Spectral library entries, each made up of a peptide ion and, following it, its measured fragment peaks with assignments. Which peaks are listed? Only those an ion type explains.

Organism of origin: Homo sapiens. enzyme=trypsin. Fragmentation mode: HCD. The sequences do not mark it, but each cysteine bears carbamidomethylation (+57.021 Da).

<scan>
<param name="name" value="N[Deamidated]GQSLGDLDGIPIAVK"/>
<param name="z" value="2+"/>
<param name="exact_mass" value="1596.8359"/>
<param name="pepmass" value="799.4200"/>
<mz>129.102 130.086 145.060 147.112 173.056 246.180 258.145 273.120 282.180 283.104 301.114 317.217 370.134 381.249 388.144 473.236 483.220 501.226 527.355 697.460 812.486 925.575 1040.603 1097.615 1210.700 1297.725</mz>
<RelativeIntensity>273 147 44 262 132 62 49 51 175 117 214 139 156 140 124 57 160 63 999 123 161 141 47 548 147 164</RelativeIntensity>
<annotation>"y1-18" "y1-17" "a2" "y1" "b2" "y2" "internal SLG" "a3" "internal PIA" "b3-18" "b3" "y3" "b4-18" "internal GIPI" "b4" "a5" "b5-18" "b5" "y5" "y7" "y8" "y9" "y10" "y11" "y12" "y13"</annotation>
</scan>
Confidence in the match: probable

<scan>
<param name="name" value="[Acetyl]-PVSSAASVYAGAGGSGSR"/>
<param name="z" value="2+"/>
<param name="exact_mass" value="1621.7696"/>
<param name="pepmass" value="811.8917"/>
<mz>112.076 136.075 175.119 211.143 221.128 239.138 240.136 243.108 246.110 258.144 308.159 326.170 395.192 406.203 413.204 456.245 463.227 466.228 484.239 520.246 527.280 537.268 555.276 591.285 624.297 642.307 648.303 702.310 719.341 723.365 741.377 802.882 882.403 981.469 1050.493 1068.503 1121.522 1139.541 1210.577 1297.613 1366.630 1384.642 1483.698</mz>
<RelativeIntensity>632 39 87 404 247 344 13 18 12 13 86 195 269 13 93 17 69 536 294 146 18 55 376 82 382 149 452 12 410 216 15 19 999 369 23 681 21 530 185 212 40 506 89</RelativeIntensity>
<annotation>"a1" "immonium Y" "y1" "a2" "b2-18" "b2" "internal ASV-18" "internal GAGG" "internal SSA" "internal ASV" "b3-18" "b3" "b4-18" "y4" "b4" "a5" "y5" "b5-18" "b5" "y6" "a6" "b6-18" "b6" "y7" "b7-18" "b7" "y8" "y9-17" "y9" "b8-18" "b8" "p-18^2" "y10" "y11" "y12-18" "y12" "y13-18" "y13" "y14" "y15" "y16-18" "y16" "y17"</annotation>
</scan>
Confidence in the match: secure